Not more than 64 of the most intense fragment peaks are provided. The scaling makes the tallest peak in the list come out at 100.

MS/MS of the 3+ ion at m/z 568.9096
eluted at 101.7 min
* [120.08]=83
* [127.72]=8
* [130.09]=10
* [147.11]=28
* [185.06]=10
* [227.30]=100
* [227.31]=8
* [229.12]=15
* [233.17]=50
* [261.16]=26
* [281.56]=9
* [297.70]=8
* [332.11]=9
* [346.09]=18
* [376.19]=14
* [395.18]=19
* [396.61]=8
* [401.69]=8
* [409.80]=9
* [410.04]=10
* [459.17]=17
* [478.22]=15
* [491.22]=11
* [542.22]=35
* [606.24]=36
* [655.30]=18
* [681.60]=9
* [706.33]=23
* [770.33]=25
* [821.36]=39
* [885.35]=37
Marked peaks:
- 120.08: Imm-F
- 233.17: a2
- 821.36: y7-CH4SO
- 885.35: y7
- 606.24: b5
- 542.22: y4
- 147.11: y1
- 261.16: b2
- 770.33: y6
- 706.33: y6-CH4SO
- 395.18: y3
- 346.09: DDD internal
- 655.30: y5
- 459.17: LDDD internal
- 229.12: LD internal
- 478.22: y4-CH4SO
- 376.19: b3
- 491.22: b4
- 130.09: y1-NH3
- 332.11: TDD internal
Candidate: FLDDDLTDDIM(ox)C(mmts)VK
Assignment confidence: near certain
Elemental formula: C71H113N15O27S3 | Matched intensity: 74% | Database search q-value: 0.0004 | Order not fixed by the main ion series: F1-L2, L6-T7, C12-V13

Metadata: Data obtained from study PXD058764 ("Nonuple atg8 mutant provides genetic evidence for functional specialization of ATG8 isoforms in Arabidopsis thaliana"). Sample organism: Arabidopsis thaliana. Recorded for this sample: strain: Col-0; material: seedlings, 7-day-old; extract: streptavidin pull-down of biotinylated proteins, on-bead trypsin digest. Protease used: trypsin. Instrument and fragmentation method: Orbitrap Exploris 480, HCD.